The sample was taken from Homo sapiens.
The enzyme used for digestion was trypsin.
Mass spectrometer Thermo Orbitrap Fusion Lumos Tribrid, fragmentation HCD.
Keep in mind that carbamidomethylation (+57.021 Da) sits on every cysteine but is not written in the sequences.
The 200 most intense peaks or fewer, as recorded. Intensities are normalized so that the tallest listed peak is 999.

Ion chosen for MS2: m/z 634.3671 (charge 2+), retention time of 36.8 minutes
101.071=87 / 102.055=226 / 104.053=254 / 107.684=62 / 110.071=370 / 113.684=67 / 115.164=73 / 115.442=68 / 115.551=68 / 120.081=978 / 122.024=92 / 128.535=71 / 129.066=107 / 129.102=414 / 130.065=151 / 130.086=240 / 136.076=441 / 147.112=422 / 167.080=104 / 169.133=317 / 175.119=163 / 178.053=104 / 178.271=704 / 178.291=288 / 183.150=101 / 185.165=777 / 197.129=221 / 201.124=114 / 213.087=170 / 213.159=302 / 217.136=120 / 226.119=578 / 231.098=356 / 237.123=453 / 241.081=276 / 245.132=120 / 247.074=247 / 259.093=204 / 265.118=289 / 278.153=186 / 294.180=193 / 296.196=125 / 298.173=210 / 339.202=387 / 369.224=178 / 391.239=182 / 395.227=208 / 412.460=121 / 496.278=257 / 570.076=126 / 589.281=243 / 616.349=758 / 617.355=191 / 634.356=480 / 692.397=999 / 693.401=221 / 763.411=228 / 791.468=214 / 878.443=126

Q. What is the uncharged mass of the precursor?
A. Taking the proton mass 1.00728 off the m/z and then multiplying by 2 gives 1266.720 Da.

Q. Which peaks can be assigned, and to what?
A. 147.112 is y1 +K, 294.180 is y2 +F, 395.227 is y3 +T, 496.278 is y4 +T, 298.173 is y5^2 +V, 692.397 is y6 +P, 791.468 is y7 +V, 213.159 is b2 +LV, 129.102 is y1-H2O, 130.086 is y1-NH3, 296.196 is b3-H2O, 185.165 is a2, 120.081 is imm. F, 136.076 is imm. Y, 693.401 is y6+i

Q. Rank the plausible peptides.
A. LVTYVPVTTFK
Reliability: 0.99

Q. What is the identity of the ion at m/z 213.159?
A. m/z 213.159: b2, the first 2 residues (LV), charge 1+.